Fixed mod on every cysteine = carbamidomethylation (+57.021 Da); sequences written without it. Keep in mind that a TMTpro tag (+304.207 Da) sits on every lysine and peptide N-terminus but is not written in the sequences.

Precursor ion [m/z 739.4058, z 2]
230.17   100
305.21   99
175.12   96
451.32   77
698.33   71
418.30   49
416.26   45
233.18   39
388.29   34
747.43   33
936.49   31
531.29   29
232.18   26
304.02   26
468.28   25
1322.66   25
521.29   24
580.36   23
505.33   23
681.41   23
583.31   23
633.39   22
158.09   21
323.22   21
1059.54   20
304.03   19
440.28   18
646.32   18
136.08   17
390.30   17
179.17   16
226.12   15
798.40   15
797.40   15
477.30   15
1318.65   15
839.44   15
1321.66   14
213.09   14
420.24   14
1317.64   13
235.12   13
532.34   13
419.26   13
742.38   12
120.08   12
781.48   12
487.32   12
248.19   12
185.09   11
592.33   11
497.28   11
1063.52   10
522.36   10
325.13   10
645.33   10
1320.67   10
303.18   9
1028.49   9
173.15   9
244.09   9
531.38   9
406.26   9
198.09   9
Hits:
1. YDDVTEK (confidence 99%)
Formula: C53[13C]14H106N10[15N]4O22 | Precursor error: +0.9 ppm | Explained intensity: 27% | Bond coverage: 6 of 6 | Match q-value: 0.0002 | Observed mass: 1476.797 Da
Assigned peaks: 136.08 is Imm-Y, 305.21 is cleaved tag, 440.28 is a1, 451.32 is y1, 468.28 is b1, 580.36 is y2, 583.31 is b2, 681.41 is y3, 698.33 is b3, 797.40 is b4, 798.40 is b4 isotope

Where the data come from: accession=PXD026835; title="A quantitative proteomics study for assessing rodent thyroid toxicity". The biological material was derived from Rattus norvegicus. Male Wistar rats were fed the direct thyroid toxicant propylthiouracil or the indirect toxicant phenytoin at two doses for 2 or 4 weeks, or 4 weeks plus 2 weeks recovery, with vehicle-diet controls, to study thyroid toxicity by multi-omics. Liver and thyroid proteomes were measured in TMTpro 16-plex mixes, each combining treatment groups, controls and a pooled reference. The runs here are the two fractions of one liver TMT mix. Protein digestion was performed with trypsin. For these measurements the instrument was Q Exactive HF and fragmentation was done by HCD.